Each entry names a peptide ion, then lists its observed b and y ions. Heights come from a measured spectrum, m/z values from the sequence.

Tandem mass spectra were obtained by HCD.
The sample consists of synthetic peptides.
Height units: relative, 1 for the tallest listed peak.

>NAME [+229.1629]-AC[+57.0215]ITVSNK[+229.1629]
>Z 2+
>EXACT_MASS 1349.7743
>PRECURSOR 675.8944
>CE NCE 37
peak, mz, Rel. Int., ion
1, 301.2073, 0.60, b1
2, 376.2757, 0.48, y1
3, 461.2380, 0.98, b2
4, 490.3187, 0.37, y2
5, 574.3220, 0.52, b3
6, 577.3507, 1.00, y3
7, 675.3697, 0.83, b4
8, 774.4381, 0.49, b5
9, 777.4668, 0.75, y5
10, 861.4702, 0.24, b6
11, 890.5508, 0.23, y6
12, 975.5131, 0.16, b7
13, 1050.5815, 0.37, y7

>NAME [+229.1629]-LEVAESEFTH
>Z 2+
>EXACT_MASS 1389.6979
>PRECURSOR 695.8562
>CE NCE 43
peak, mz, Rel. Int., ion
1, 156.0768, 1.00, y1
2, 257.1244, 0.20, y2
3, 343.2543, 0.15, b1
4, 404.1928, 0.03, y3
5, 472.2969, 0.44, b2
6, 571.3653, 0.29, b3
7, 642.4024, 0.24, b4
8, 771.4450, 0.23, b5
9, 858.4770, 0.14, b6
10, 987.5196, 0.13, b7
11, 1134.5880, 0.02, b8

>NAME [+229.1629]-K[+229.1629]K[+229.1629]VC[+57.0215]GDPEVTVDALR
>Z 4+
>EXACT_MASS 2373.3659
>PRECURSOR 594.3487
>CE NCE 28
peak, mz, Rel. Int., ion
1, 175.1190, 0.03, y1
2, 337.6952, 0.01, y6^2
3, 359.2401, 0.07, y3
4, 459.2827, 1.00, b6^3
5, 474.2671, 0.09, y4
6, 491.6336, 0.02, b7^3
7, 500.2771, 0.03, y9^2
8, 534.6478, 0.22, b8^3
9, 567.6706, 0.17, b9^3
10, 573.3355, 0.08, y5
11, 601.3531, 0.07, b10^3
12, 672.7183, 0.05, b12^3
13, 674.3832, 0.14, y6
14, 688.4203, 0.11, b6^2
15, 773.4516, 0.05, y7
16, 801.4681, 0.08, b8^2
17, 851.0023, 0.02, b9^2
18, 901.5261, 0.01, b10^2
19, 902.4942, 0.01, y8
20, 999.5469, 0.14, y9

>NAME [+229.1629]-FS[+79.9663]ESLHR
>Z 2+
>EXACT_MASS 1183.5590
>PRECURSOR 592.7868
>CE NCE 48
peak, mz, Rel. Int., ion
1, 175.1190, 1.00, y1
2, 312.1779, 0.10, y2
3, 377.2386, 0.15, b1
4, 425.2619, 0.04, y3
5, 512.2939, 0.13, y4
6, 641.3365, 0.04, y5

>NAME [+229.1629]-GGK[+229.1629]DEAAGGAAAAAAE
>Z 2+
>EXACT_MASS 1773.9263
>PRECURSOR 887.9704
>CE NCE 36
peak, mz, Rel. Int., ion
1, 148.0604, 0.06, y1
2, 219.0975, 0.07, y2
3, 290.1347, 0.02, y3
4, 361.1718, 0.01, y4
5, 572.8218, 0.06, b8^2
6, 601.3325, 0.23, b9^2
7, 636.8511, 0.63, b10^2
8, 672.3696, 1.00, b11^2
9, 707.8882, 0.99, b12^2
10, 743.4067, 0.63, b13^2
11, 778.9253, 0.22, b14^2
12, 814.4438, 0.04, b15^2
13, 816.4980, 0.05, b4
14, 945.5406, 0.02, b5
15, 1016.5777, 0.02, b6
16, 1087.6147, 0.02, b7
17, 1144.6362, 0.01, b8
18, 1201.6577, 0.01, b9
19, 1272.6948, 0.02, b10
20, 1343.7319, 0.01, b11

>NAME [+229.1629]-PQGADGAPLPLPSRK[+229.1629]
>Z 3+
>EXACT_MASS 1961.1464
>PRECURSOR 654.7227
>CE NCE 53
peak, mz, Rel. Int., ion
1, 327.2230, 0.05, b1
2, 358.7345, 0.06, y4^2
3, 376.2757, 1.00, y1
4, 455.2816, 0.65, b2
5, 463.8029, 0.06, y6^2
6, 512.3030, 0.61, b3
7, 532.3768, 0.03, y2
8, 583.3401, 0.28, b4
9, 619.4089, 0.02, y3
10, 698.3671, 0.71, b5
11, 716.4617, 0.11, y4
12, 755.3885, 0.93, b6
13, 826.4257, 0.44, b7
14, 923.4784, 0.05, b8
15, 926.5984, 0.11, y6
16, 1039.6825, 0.02, y7
17, 1136.7354, 0.04, y8
18, 1264.7938, 0.02, y10

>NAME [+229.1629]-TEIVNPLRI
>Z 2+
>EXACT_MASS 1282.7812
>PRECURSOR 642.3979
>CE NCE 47
peak, mz, Rel. Int., ion
1, 132.1019, 0.01, y1
2, 288.2030, 0.14, y2
3, 331.2179, 0.25, b1
4, 401.2871, 0.02, y3
5, 460.2605, 1.00, b2
6, 498.3398, 0.14, y4
7, 573.3445, 0.89, b3
8, 576.8505, 0.02, b8^2
9, 612.3828, 0.05, y5
10, 672.4130, 0.50, b4
11, 711.4512, 0.16, y6
12, 786.4559, 0.47, b5
13, 824.5353, 0.07, y7
14, 883.5087, 0.01, b6
15, 953.5778, 0.03, y8

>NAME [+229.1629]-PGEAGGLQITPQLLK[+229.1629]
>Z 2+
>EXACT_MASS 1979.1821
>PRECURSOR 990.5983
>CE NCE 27
peak, mz, Rel. Int., ion
1, 376.2757, 1.00, y1
2, 384.2444, 0.07, b2
3, 489.3598, 0.37, y2
4, 513.2870, 0.52, b3
5, 584.3242, 0.32, b4
6, 602.4438, 0.18, y3
7, 641.3456, 0.12, b5
8, 698.3671, 0.12, b6
9, 730.5024, 0.02, y4
10, 811.4511, 0.30, b7
11, 827.5552, 0.98, y5
12, 928.6029, 0.45, y6
13, 939.5097, 0.33, b8
14, 1041.6869, 0.16, y7
15, 1052.5938, 0.35, b9
16, 1153.6415, 0.45, b10
17, 1169.7455, 0.12, y8
18, 1339.8511, 0.04, y10
19, 1378.7528, 0.04, b12
20, 1467.9097, 0.08, y12
21, 1491.8369, 0.06, b13
22, 1604.9209, 0.09, b14

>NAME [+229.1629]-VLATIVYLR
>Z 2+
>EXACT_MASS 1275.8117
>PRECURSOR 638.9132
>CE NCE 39
peak, mz, Rel. Int., ion
1, 175.1190, 1.00, y1
2, 288.2030, 0.11, y2
3, 329.2386, 0.80, b1
4, 442.3227, 0.35, b2
5, 451.2664, 0.10, y3
6, 513.3598, 0.28, b3
7, 550.3348, 0.09, y4
8, 614.4075, 0.66, b4
9, 663.4188, 0.07, y5
10, 727.4915, 0.66, b5
11, 764.4665, 0.16, y6
12, 826.5599, 0.61, b6
13, 835.5036, 0.30, y7
14, 948.5877, 0.62, y8
15, 989.6233, 0.18, b7
16, 1102.7074, 0.06, b8

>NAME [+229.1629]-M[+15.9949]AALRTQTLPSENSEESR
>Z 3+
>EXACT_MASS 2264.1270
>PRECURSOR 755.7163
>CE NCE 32
peak, mz, Rel. Int., ion
1, 262.1510, 1.00, y2
2, 517.7229, 0.33, y9^2
3, 616.3552, 0.33, b9^2
4, 944.9716, 0.33, y17^2
5, 1002.4989, 0.33, b16^2
6, 1034.4385, 0.67, y9

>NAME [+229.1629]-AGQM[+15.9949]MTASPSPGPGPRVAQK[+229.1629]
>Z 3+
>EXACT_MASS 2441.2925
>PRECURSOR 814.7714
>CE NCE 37
peak, mz, Rel. Int., ion
1, 301.2073, 0.60, b1
2, 358.2288, 0.30, b2
3, 376.2757, 0.30, y1
4, 464.3005, 0.09, y6^2
5, 486.2874, 0.72, b3
6, 504.3343, 0.16, y2
7, 541.3376, 0.21, y8^2
8, 575.3714, 0.22, y3
9, 618.3747, 0.67, y10^2
10, 633.3228, 0.09, b4
11, 661.8907, 0.04, y11^2
12, 674.4398, 0.16, y4
13, 710.4171, 0.82, y12^2
14, 753.9331, 0.49, y13^2
15, 789.4517, 1.00, y14^2
16, 839.9755, 0.46, y15^2
17, 865.4109, 0.07, b6
18, 905.4958, 0.22, y16^2
19, 936.4481, 0.10, b7
20, 979.0135, 0.06, y17^2
21, 1023.4800, 0.15, b8
22, 1043.0427, 0.06, y18^2
23, 1081.6680, 0.12, y8
24, 1138.6895, 0.07, y9
25, 1235.7422, 0.13, y10
26, 1419.8269, 0.15, y12
27, 1506.8590, 0.06, y13